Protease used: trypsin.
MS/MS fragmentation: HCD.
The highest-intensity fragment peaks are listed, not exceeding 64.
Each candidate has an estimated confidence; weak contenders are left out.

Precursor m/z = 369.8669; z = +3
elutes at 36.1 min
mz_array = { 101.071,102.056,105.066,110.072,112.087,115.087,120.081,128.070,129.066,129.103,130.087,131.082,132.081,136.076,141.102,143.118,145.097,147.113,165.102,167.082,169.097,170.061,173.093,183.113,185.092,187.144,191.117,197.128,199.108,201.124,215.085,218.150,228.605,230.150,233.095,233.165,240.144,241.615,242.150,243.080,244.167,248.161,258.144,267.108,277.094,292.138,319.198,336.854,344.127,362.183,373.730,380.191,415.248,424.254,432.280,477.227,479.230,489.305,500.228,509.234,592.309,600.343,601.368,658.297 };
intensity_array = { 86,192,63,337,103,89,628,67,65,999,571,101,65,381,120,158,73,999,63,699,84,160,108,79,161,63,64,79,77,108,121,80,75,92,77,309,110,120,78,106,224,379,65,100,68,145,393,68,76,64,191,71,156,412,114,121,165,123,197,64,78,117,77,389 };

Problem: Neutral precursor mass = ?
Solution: 1106.579 Da, i.e. (m/z − 1.00728) × 3.

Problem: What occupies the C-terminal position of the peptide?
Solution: Lysine, written K.

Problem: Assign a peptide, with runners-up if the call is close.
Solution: EMTRTGLATK 0.99

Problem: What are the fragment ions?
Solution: a1 = 102.056 | imm R-NH3 = 112.087 | y1-H2O = 129.103 | y1-NH3 = 130.087 | y1 = 147.113 | y2-H2O = 230.150 | a2 = 233.095 | GLA internal = 242.150 | b2-H2O = 243.080 | y2 = 248.161 | y3 = 319.198 | b3-H2O = 344.127 | y7^2 = 373.730 | y8^2 = 424.254 | y4 = 432.280 | y5 = 489.305 | b4-H2O = 500.228 | b6-H2O = 658.297

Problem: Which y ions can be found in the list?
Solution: y1, y2, y3, y4, y5, y7 and y8.

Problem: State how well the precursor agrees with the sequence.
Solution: Using the theoretical m/z of 369.8657, one obtains an error of +3.1 ppm.

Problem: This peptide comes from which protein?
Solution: Tight junction protein 2 (TJP2, Q9UDY2), residues 331 to 340.

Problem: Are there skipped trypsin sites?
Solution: 1 altogether: after R4.